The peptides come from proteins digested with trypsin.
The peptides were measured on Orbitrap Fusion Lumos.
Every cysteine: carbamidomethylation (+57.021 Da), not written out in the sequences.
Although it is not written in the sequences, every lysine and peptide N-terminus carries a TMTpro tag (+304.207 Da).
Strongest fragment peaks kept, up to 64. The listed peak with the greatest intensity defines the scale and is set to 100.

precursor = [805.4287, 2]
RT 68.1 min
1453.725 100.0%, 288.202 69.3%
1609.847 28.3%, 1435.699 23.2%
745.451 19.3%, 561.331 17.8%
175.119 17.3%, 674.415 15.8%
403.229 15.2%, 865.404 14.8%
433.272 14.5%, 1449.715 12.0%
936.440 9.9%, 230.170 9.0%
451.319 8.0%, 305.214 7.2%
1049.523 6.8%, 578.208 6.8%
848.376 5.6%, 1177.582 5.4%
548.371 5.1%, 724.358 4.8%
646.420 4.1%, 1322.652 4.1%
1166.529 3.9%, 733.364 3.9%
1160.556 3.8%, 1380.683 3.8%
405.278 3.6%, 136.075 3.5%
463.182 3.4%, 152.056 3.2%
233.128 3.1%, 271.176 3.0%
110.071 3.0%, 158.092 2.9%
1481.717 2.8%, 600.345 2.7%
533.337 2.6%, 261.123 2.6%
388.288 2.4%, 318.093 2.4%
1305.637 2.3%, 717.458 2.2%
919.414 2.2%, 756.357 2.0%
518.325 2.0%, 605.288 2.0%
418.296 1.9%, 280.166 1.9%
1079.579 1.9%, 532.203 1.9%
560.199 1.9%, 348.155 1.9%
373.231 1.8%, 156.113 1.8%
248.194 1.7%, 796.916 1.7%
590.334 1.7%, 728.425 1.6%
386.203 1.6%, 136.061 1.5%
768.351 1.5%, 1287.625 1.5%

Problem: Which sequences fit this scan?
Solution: QQLAPYSDDLR (firm)

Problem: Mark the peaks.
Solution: 136.075 immonium Y, 158.092 y1-NH3, 175.119 y1, 233.128 internal-PY-CO, 261.123 internal-PY, 271.176 y2-NH3, 288.202 y2, 305.214 tag ion, 318.093 internal-SDD, 348.155 internal-PYS, 386.203 y3-NH3, 403.229 y3, 405.278 a1, 433.272 b1, 463.182 internal-PYSD, 533.337 a2, 561.331 b2, 578.208 internal-PYSDD, 605.288 y5, 646.420 a3, 674.415 b3, 717.458 a4, 728.425 b4-NH3, 745.451 b4, 768.351 y6, 796.916 prec-NH3²⁺, 848.376 y7-NH3, 865.404 y7, 919.414 y8-NH3, 936.440 y8, 1049.523 y9, 1160.556 y10-NH3, 1177.582 y10, 1305.637 b9-NH3, 1322.652 b9, 1609.847 prec

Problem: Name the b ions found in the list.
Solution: b1, b2, b3, b4 and b9.

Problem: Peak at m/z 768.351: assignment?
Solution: The ion y6 accounts for m/z 768.351: the last 6 residues (YSDDLR), charge 1+.